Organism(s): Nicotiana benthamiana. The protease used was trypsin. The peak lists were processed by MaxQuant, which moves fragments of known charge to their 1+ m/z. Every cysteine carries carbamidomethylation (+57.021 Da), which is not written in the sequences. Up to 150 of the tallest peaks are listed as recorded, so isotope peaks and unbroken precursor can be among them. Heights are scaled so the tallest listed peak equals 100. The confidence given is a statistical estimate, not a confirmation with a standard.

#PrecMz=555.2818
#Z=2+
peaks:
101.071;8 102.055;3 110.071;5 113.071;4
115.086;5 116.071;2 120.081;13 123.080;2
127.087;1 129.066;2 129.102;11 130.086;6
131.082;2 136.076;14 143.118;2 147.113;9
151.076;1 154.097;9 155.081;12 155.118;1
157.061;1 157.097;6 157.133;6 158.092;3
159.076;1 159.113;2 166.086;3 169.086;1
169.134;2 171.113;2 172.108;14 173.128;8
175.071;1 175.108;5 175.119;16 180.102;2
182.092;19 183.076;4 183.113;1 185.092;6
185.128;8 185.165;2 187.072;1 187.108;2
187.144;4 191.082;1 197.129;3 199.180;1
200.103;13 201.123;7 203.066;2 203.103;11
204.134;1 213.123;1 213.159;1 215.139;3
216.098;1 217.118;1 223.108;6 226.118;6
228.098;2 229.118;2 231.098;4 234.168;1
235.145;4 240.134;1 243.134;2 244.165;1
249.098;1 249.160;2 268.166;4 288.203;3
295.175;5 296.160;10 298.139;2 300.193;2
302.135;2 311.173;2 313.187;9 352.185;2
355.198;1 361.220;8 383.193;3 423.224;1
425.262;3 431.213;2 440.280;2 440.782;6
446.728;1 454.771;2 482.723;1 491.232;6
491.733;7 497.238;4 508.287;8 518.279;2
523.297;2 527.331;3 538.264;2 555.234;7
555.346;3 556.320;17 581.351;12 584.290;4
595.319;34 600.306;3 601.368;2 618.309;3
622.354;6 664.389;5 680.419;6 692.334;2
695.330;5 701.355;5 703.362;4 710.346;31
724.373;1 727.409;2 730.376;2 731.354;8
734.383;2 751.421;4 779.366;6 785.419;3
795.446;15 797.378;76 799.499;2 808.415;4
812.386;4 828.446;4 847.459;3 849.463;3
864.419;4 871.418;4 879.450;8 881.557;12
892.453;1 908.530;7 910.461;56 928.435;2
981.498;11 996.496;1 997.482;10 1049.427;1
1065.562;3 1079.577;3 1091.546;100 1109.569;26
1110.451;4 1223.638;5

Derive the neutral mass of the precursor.
M = (m/z − 1.00728) × 2 = 1108.549 Da.

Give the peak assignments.
  175.119 y1 +R
  361.220 y3 +SV
  508.287 y4 +F
  595.319 y5 +S
  710.346 y6 +D
  797.378 y7 +S
  910.461 y8 +L
  981.498 y9 +A
  200.103 b2 +QA
  313.187 b3 +L
  158.092 y1-NH3
  692.334 y6-H2O
  779.366 y7-H2O
  892.453 y8-H2O
  446.728 y8-H2O^2+
  182.092 b2-H2O
  183.076 b2-NH3
  295.175 b3-H2O
  296.160 b3-NH3
  383.193 b4-NH3
  497.238 b5-H2O
  101.071 a1
  172.108 a2
  157.133 internal AL-CO
  159.113 internal SV-CO
  173.128 internal LS-CO
  175.071 internal SD-CO
  183.113 internal LS-H2O
  185.128 internal AL
  187.108 internal SV
  201.123 internal LS
  203.066 internal SD
  120.081 imm F

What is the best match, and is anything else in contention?
1) QALSDSFSVR, 0.99